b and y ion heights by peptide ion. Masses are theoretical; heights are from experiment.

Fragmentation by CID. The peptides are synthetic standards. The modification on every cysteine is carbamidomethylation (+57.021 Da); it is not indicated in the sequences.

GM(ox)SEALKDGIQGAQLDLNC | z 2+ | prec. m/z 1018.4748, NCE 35
292.096 (5) (b3)
293.091 (71) (y2)
406.175 (157) (y3)
421.139 (26) (b4)
453.205 (53) (b9 2+)
492.176 (46) (b5)
509.747 (12) (b10 2+)
521.202 (221) (y4)
573.777 (6) (b11 2+)
602.287 (16) (b12 2+)
605.260 (207) (b6)
634.286 (257) (y5)
637.806 (36) (b13 2+)
701.835 (59) (b14 2+)
716.348 (30) (y13 2+)
733.355 (122) (b7)
758.377 (85) (b15 2+)
762.345 (529) (y6)
815.891 (175) (b16 2+)
833.382 (177) (y7)
848.382 (384) (b8)
872.433 (374) (b17 2+)
872.930 (374) (y16 2+)
890.404 (638) (y8)
905.403 (130) (b9)
916.446 (181) (y17 2+)
929.454 (918) (b18 2+)
989.964 (60) (y18 2+)
1018.462 (1) (y9)
1018.487 (1) (b10)
1131.546 (91) (y10)
1146.546 (984) (b11)
1188.568 (268) (y11)
1203.567 (183) (b12)
1274.604 (999) (b13)
1303.595 (317) (y12)
1402.663 (645) (b14)
1431.690 (481) (y13)
1515.747 (747) (b15)
1544.774 (159) (y14)
1615.811 (160) (y15)
1630.774 (418) (b16)
1743.858 (383) (b17)
1744.853 (285) (y16)
1831.885 (10) (y17)
1857.901 (13) (b18)

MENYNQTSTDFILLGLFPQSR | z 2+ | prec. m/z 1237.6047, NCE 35
375.133 (7) (b3)
390.210 (4) (y3)
487.262 (404) (y4)
538.197 (21) (b4)
572.348 (6) (y10 2+)
634.331 (444) (y5)
652.240 (18) (b5)
703.396 (10) (y12 2+)
747.415 (88) (y6)
780.298 (30) (b6)
797.435 (11) (y14 2+)
804.436 (999) (y7)
881.346 (39) (b7)
917.520 (403) (y8)
968.378 (23) (b8)
1030.604 (624) (y9)
1050.542 (19) (y18 2+)
1069.426 (21) (b9)
1107.563 (48) (y19 2+)
1143.688 (148) (y10)
1172.084 (27) (y20 2+)
1184.452 (135) (b10)
1290.757 (130) (y11)
1331.521 (43) (b11)
1405.784 (124) (y12)
1444.605 (164) (b12)
1506.832 (126) (y13)
1557.689 (148) (b13)
1593.864 (181) (y14)
1670.773 (299) (b14)
1694.911 (161) (y15)
1727.795 (74) (b15)
1822.970 (90) (y16)
1840.879 (158) (b16)
1937.013 (56) (y17)
1987.947 (234) (b17)

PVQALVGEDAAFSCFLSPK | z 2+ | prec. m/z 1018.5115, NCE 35
325.187 (98) (b3)
331.198 (131) (y3)
396.224 (150) (b4)
444.282 (53) (y4)
509.308 (256) (b5)
528.763 (23) (y9 2+)
564.281 (36) (y10 2+)
591.350 (108) (y5)
608.377 (291) (b6)
621.795 (37) (y11 2+)
665.398 (90) (b7)
686.316 (17) (y12 2+)
714.827 (45) (y13 2+)
751.381 (175) (y6)
764.361 (140) (y14 2+)
794.441 (169) (b8)
838.413 (518) (y7)
856.422 (89) (y16 2+)
909.468 (213) (b9)
920.451 (71) (y17 2+)
969.985 (94) (y18 2+)
980.505 (250) (b10)
1051.542 (259) (b11)
1056.518 (285) (y9)
1127.555 (349) (y10)
1198.610 (285) (b12)
1242.582 (325) (y11)
1285.642 (137) (b13)
1371.625 (235) (y12)
1428.646 (999) (y13)
1445.673 (52) (b14)
1527.715 (320) (y14)
1592.741 (63) (b15)
1640.799 (107) (y15)
1705.825 (341) (b16)
1711.836 (38) (y16)
1792.857 (175) (b17)
1839.895 (8) (y17)
1889.910 (38) (b18)

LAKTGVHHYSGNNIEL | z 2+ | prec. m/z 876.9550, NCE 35
261.145 (2) (y2)
313.223 (5) (b3)
374.229 (5) (y3)
414.271 (15) (b4)
471.293 (8) (b5)
488.271 (5) (y4)
504.275 (4) (b9 2+)
547.791 (1) (b10 2+)
570.361 (56) (b6)
576.301 (7) (b11 2+)
592.278 (1) (y10 2+)
602.314 (3) (y5)
633.323 (21) (b12 2+)
659.336 (19) (y6)
670.323 (3) (y12 2+)
690.344 (210) (b13 2+)
707.420 (113) (b7)
720.847 (16) (y13 2+)
746.886 (937) (b14 2+)
784.894 (113) (y14 2+)
811.408 (999) (b15 2+)
820.413 (107) (y15 2+)
844.479 (125) (b8)
909.431 (46) (y8)
1007.542 (125) (b9)
1046.490 (122) (y9)
1094.574 (56) (b10)
1151.596 (22) (b11)
1183.549 (111) (y10)
1265.639 (40) (b12)
1282.617 (11) (y11)
1339.639 (43) (y12)
1379.682 (16) (b13)
1440.687 (63) (y13)
1492.766 (12) (b14)
1568.782 (3) (y14)

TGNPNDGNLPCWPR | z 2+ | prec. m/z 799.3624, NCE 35
272.172 (59) (y2)
273.119 (12) (b3)
370.172 (2) (b4)
458.251 (48) (y3)
471.734 (1) (y7 2+)
484.215 (12) (b5)
500.245 (1) (y8 2+)
599.242 (118) (b6)
614.780 (5) (y10 2+)
618.282 (22) (y4)
656.263 (8) (b7)
663.306 (729) (y11 2+)
715.334 (999) (y5)
720.328 (100) (y12 2+)
748.839 (12) (y13 2+)
770.306 (55) (b8)
828.419 (116) (y6)
883.390 (253) (b9)
942.461 (28) (y7)
980.443 (9) (b10)
999.483 (229) (y8)
1114.510 (48) (y9)
1140.474 (24) (b11)
1228.553 (18) (y10)
1325.606 (74) (y11)
1326.553 (111) (b12)
1423.606 (4) (b13)
1439.648 (1) (y12)
1496.670 (1) (y13)

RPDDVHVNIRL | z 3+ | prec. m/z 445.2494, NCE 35
132.102 (2) (y1)
185.098 (1) (b3 2+)
201.147 (3) (y3 2+)
254.161 (16) (b2)
258.169 (1) (y4 2+)
288.203 (9) (y2)
292.145 (1) (b5 2+)
307.703 (3) (y5 2+)
360.675 (157) (b6 2+)
369.188 (91) (b3)
376.232 (165) (y6 2+)
410.209 (33) (b7 2+)
425.767 (999) (y7 2+)
467.230 (35) (b8 2+)
483.280 (22) (y8 2+)
484.215 (579) (b4)
515.330 (145) (y4)
523.773 (8) (b9 2+)
540.793 (20) (y9 2+)
583.283 (109) (b5)
589.320 (21) (y10 2+)
601.823 (8) (b10 2+)
614.398 (244) (y5)
720.342 (23) (b6)
751.457 (10) (y6)
819.411 (1) (b7)
850.526 (1) (y7)
933.454 (1) (b8)
965.553 (1) (y8)
1080.580 (1) (y9)
1177.632 (1) (y10)